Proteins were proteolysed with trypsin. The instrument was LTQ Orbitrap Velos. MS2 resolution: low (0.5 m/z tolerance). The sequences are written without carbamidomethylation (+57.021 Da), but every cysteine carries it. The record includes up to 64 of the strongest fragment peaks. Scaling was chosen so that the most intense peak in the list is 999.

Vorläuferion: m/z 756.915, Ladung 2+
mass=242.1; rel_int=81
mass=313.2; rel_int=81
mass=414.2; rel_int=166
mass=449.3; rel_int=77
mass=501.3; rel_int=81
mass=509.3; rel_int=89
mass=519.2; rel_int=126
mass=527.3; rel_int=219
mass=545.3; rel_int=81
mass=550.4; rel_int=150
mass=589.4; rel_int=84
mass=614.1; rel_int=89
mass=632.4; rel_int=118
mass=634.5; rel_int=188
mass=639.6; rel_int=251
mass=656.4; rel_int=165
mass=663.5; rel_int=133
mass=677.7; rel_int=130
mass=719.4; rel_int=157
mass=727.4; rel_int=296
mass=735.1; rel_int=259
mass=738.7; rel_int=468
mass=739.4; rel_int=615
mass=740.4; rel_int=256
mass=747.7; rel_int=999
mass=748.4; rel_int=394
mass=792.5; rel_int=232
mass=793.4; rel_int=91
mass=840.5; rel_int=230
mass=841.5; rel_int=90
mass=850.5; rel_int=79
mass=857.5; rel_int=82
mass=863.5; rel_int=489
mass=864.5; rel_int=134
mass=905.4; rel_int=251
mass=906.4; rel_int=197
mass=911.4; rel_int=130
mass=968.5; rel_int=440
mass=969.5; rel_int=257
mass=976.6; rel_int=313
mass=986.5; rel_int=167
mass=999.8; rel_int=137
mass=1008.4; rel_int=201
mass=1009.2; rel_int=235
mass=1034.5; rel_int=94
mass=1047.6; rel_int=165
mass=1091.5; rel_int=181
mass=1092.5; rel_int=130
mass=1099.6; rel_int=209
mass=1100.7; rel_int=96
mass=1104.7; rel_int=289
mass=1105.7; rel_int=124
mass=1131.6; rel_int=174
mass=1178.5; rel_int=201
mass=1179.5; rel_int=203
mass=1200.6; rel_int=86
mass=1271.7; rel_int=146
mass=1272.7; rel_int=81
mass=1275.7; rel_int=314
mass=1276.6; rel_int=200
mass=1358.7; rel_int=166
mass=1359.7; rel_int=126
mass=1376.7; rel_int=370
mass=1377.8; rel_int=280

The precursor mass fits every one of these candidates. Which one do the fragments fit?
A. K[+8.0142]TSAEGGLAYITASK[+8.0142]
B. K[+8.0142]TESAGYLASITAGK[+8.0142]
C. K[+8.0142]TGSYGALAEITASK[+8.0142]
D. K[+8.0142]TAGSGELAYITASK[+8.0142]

C
Matched b and y ions by option: 13 for A, 3 for B, 20 for C and 13 for D.

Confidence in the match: confident, 99%
Peak assignments:
m/z 242.1: y2
m/z 313.2: y3
m/z 414.2: y4
m/z 509.3: y5-H2O
m/z 527.3: y5
m/z 545.3: b5
m/z 656.4: y6
m/z 727.4: y7
m/z 747.7: prec-H2O^2
m/z 840.5: y8
m/z 841.5: y8 isotope
m/z 857.5: b9
m/z 911.4: y9
m/z 968.5: y10
m/z 969.5: y10 isotope
m/z 986.5: b10
m/z 1099.6: b11
m/z 1100.7: b11 isotope
m/z 1131.6: y11
m/z 1200.6: b12
m/z 1271.7: b13
m/z 1272.7: b13 isotope
m/z 1275.7: y13
m/z 1276.6: y13 isotope
m/z 1358.7: b14
m/z 1376.7: y14
m/z 1377.8: y14 isotope